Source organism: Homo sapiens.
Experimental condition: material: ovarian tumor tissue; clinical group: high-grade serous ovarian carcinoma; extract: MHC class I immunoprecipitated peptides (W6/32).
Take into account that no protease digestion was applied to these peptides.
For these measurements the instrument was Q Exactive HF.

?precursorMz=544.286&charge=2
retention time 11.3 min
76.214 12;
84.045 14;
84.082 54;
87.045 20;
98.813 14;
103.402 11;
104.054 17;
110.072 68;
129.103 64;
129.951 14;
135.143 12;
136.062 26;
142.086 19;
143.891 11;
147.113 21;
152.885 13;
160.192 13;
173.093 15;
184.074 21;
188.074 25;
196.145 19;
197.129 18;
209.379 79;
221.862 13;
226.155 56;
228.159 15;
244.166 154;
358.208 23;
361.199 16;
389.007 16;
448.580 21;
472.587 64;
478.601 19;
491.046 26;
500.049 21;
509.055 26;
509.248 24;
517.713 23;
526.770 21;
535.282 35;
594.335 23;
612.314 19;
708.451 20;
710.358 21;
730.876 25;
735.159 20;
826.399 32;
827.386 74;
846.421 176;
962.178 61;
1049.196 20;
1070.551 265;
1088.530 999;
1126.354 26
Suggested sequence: QIHDHVNPK, probability 0.99
Chemical formula: C47H74N16O14
Calculated monoisotopic mass: 1086.5570 Da
Bonds covered: 5 of 8
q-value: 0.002
Source protein: Indoleamine 2,3-dioxygenase 1 (IDO1, P14902)
Residues: 216-224
Taxon: Homo sapiens
Fragment ions:
76.214 12 ?;
84.045 14 imm Q-NH3;
84.082 54 imm K-NH3;
87.045 20 ?;
98.813 14 ?;
103.402 11 ?;
104.054 17 ?;
110.072 68 imm H;
129.103 64 y1-H2O;
129.951 14 ?;
135.143 12 ?;
136.062 26 ?;
142.086 19 ?;
143.891 11 ?;
147.113 21 y1;
152.885 13 ?;
160.192 13 ?;
173.093 15 ?;
184.074 21 ?;
188.074 25 ?;
196.145 19 ?;
197.129 18 ?;
209.379 79 ?;
221.862 13 ?;
226.155 56 y2-H2O;
228.159 15 ?;
244.166 154 y2;
358.208 23 y3;
361.199 16 b3-H2O;
389.007 16 ?;
448.580 21 ?;
472.587 64 ?;
478.601 19 ?;
491.046 26 ?;
500.049 21 ?;
509.055 26 ?;
509.248 24 ?;
517.713 23 ?;
526.770 21 ?;
535.282 35 prec-H2O++;
594.335 23 y5;
612.314 19 ?;
708.451 20 ?;
710.358 21 ?;
730.876 25 ?;
735.159 20 ?;
826.399 32 b7-H2O;
827.386 74 b7-NH3;
846.421 176 y7;
962.178 61 ?;
1049.196 20 ?;
1070.551 265 ?;
1088.530 999 ?;
1126.354 26 ?